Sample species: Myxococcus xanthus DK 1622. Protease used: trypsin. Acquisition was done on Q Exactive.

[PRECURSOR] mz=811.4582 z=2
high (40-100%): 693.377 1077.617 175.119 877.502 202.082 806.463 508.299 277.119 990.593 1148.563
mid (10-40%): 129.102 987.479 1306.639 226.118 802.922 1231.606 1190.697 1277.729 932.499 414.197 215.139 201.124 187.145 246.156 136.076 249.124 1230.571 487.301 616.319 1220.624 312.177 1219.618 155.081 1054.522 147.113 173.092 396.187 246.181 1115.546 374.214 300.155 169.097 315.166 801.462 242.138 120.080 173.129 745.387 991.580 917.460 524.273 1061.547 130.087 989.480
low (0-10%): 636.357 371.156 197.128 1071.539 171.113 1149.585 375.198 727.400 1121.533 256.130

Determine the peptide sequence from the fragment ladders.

The precursor at m/z 811.4582 with charge 2+ has a neutral mass of 1620.902 Da.

y ions, from the C-terminus, starting at water plus a proton (19.018):
y1 175.119: +156.101 = R
y2 312.177: +137.058 = H
y4 508.299: +196.122 = a gap that could be P + V
y5 636.357: +128.058 = Q
y6 693.377: +57.020 = G
y7 806.463: +113.086 = L/I
y8 877.502: +71.039 = A
y9 990.593: +113.091 = L/I
y10 1077.617: +87.024 = S
y11 1190.697: +113.080 = L/I
y12 1277.729: +87.032 = S
End of the y ladder to MH+: 344.18 = a gap of unknown composition

Sequence with mass gaps: <344.18>SLSLALGQ<196.122>HR. Any L could be I.

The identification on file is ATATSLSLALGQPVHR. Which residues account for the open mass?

344.18: ATAT, 344.170 by calculation
196.122: PV, 196.121 by calculation
The whole peptide comes to 1620.895 Da, against 1620.902 measured.

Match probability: 99%
What each peak is: b2-H2O (155.081), LG internal (171.113), b2 (173.092), SL-CO internal (173.129), y1 (175.119), PV internal (197.128), SL internal (201.124), b3-H2O (226.118), y2 (312.177), b5-H2O (414.197), y4 (508.299), y5 (636.357), y6 (693.377), b8-H2O (727.400), y7 (806.463), y8 (877.502), y9 (990.593), y10 (1077.617), y11 (1190.697), y12 (1277.729)